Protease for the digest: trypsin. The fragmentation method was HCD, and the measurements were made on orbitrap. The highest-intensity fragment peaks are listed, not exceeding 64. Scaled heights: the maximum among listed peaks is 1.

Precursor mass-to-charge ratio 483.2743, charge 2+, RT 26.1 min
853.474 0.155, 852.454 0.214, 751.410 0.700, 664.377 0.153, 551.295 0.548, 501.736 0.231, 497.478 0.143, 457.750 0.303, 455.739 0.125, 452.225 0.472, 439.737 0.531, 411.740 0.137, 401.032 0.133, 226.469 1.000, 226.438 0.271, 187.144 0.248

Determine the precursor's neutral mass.
The calculation (m/z − 1.00728) × 2 returns 964.534 Da.

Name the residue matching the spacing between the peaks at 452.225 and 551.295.
For a gap of 99.070, the match is valine (V), with residue mass 99.068.

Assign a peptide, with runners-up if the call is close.
LTSLVGYGR
Chance of being right: 99%

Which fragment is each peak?
452.23 → y4
551.30 → y5
664.38 → y6
751.41 → y7
852.45 → y8
187.14 → a2

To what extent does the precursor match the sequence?
That is an error of -0.1 ppm, since the calculated m/z is 483.2744.

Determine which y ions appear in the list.
y4, y5, y6, y7 and y8.

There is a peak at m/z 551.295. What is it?
That peak, m/z 551.295, is y5: the last 5 residues (VGYGR), charge 1+.

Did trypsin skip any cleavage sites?
Count: 0.